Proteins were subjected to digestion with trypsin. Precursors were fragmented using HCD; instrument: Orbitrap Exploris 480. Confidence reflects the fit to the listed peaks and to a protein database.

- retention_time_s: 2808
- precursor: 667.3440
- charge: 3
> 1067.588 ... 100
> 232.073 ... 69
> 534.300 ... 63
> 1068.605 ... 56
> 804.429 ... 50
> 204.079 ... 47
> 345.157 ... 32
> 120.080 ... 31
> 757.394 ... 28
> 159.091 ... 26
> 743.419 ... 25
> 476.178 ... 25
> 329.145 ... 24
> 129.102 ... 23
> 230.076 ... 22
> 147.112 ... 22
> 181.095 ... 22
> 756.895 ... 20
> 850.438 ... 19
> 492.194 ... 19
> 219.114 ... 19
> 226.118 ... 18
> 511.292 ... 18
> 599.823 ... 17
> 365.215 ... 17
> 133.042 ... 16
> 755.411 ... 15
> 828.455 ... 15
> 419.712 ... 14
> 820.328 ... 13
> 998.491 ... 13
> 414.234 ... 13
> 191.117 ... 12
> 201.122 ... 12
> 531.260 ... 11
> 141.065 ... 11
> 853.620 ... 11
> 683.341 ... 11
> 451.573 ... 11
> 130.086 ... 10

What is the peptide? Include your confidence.
C(cam)AIM(ox)VNDIPQVHQIFAK, 99%

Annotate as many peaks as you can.
y1 (147.112), y3 (365.215), y6 (743.419), y9 (1067.588), y9++ (534.300), b2 (232.073), b3 (345.157), b4 (492.194), b7 (820.328), y1-H2O (129.102), y1-NH3 (130.086), y2-NH3 (201.122), a1 (133.042), a2 (204.079), internal-PQ (226.118), internal-ND (230.076), internal-VND (329.145), internal-M(ox)VND (476.178), F immonium (120.080)

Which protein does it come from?
26S proteasome non-ATPase regulatory subunit 2 (rpn-1, Q9GZH5), residues 255 to 271.